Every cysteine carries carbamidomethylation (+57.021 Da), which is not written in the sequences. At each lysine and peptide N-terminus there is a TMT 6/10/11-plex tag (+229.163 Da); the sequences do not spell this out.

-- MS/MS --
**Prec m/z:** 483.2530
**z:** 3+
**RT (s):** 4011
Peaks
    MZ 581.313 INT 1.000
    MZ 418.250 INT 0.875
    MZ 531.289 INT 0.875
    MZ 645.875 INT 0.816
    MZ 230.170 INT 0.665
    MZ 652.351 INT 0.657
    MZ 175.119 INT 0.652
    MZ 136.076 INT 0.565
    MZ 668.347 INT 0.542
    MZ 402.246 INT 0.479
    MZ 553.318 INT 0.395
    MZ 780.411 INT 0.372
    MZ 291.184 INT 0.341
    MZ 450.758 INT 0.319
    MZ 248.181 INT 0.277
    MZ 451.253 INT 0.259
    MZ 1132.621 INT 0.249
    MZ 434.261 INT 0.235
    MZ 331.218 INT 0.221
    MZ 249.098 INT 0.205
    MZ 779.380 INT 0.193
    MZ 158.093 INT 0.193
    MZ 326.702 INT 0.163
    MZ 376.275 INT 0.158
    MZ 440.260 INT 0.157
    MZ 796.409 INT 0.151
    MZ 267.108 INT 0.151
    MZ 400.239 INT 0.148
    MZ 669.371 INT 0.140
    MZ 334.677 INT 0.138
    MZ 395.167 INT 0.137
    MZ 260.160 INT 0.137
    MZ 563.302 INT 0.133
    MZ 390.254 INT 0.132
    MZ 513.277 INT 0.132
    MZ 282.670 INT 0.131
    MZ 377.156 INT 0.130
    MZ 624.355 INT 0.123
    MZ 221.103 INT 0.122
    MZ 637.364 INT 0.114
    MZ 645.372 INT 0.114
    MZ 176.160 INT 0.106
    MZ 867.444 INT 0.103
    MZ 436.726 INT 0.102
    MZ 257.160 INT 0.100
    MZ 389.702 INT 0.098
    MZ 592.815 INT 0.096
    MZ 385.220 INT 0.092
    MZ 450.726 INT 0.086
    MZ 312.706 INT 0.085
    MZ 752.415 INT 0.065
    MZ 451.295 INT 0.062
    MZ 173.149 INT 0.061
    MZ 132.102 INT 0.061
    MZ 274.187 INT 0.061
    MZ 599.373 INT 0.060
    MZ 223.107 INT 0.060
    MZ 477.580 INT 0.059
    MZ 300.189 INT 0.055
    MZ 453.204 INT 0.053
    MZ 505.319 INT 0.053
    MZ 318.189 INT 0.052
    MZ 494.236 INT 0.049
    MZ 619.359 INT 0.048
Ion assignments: 136.076 -> imm Y; 158.093 -> y1-NH3; 175.119 -> y1; 230.170 -> cleaved tag; 257.160 -> y2-NH3; 267.108 -> int HQ(+0.98); 274.187 -> y2; 331.218 -> b1; 334.677 -> y5(2+); 385.220 -> y3-NH3; 390.254 -> a2; 395.167 -> int QHQ(+0.98); 400.239 -> b2-H2O; 402.246 -> y3; 418.250 -> b2; 450.726 -> b6-NH3(2+); 477.580 -> prec-NH3(3+); 494.236 -> int HQ(+0.98)QV; 513.277 -> y4-H2O; 531.289 -> y4; 553.318 -> a3; 563.302 -> b3-H2O; 581.313 -> b3; 624.355 -> a4; 652.351 -> b4; 668.347 -> y5; 752.415 -> a5; 779.380 -> y6-NH3; 780.411 -> b5; 796.409 -> y6; 867.444 -> y7
Proposed sequence: TSYAQHQ(+0.98)QVR (0.98)
Modified residues: deamidation on Q7 | Chemical formula: C59[13C]4H99N18[15N]O20 | Precursor mass error: -3.2 ppm | Cleavages seen: 9 of 9 | Measured neutral mass: 1446.737 Da

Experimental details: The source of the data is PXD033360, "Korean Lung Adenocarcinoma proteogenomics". Sampled organism(s): Homo sapiens. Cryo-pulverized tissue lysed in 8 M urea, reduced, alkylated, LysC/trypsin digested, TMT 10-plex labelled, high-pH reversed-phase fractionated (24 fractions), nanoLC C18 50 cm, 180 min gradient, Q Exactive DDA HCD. Sample conditions: material: lung tissue; clinical group: never-smoker lung adenocarcinoma without EGFR or ALK alteration; extract: tryptic peptides, high-pH reversed-phase fraction, global proteome; fraction: 10. Enzyme: trypsin. Setup: Q Exactive, HCD.